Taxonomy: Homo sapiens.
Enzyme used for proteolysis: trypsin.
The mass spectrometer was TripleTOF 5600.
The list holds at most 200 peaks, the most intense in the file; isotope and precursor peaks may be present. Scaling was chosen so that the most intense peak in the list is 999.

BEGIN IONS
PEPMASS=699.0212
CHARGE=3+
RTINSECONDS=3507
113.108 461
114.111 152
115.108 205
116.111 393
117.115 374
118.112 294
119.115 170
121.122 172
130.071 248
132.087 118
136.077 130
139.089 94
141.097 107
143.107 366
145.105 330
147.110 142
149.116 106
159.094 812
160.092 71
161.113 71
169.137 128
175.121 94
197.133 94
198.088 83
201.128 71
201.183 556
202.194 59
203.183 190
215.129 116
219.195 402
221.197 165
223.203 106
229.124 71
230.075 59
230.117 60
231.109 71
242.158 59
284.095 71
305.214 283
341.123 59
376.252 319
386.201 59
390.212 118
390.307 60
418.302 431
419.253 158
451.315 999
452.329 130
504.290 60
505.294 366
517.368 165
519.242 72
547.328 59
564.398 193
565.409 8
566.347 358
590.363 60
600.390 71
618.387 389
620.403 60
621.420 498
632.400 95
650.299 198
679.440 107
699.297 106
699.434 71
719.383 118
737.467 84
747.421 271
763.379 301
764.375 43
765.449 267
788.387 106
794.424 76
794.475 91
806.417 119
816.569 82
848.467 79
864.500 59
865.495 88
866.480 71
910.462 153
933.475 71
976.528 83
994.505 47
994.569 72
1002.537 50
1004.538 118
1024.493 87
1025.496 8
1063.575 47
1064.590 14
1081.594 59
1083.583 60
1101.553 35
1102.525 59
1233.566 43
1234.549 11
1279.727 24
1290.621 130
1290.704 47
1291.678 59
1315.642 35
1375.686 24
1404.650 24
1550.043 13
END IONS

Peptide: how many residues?
The peptide is 13 residues long.

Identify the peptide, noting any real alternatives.
(itraq8)-AELFTQSC(mmts)ADLDK(itraq8) (confidence 90%)

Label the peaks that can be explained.
y1 (451.315), tag reporter (113.108), tag reporter (116.111), b3 (618.387), tag reporter (117.115), b2 (505.294), y2 (566.347), b1 (376.252), tag reporter (118.112), cleaved tag (305.214), b4-H2O (747.421), b4 (765.449), tag reporter (115.108), tag reporter (121.122), tag reporter (119.115), tag reporter (114.111), y3 (679.440), y4 (794.475), y5 (865.495), b6-H2O (976.528), b5-H2O (848.467), b6 (994.569), b5 (866.480), b7 (1081.594), b7-H2O (1063.575)

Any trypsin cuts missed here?
There are none.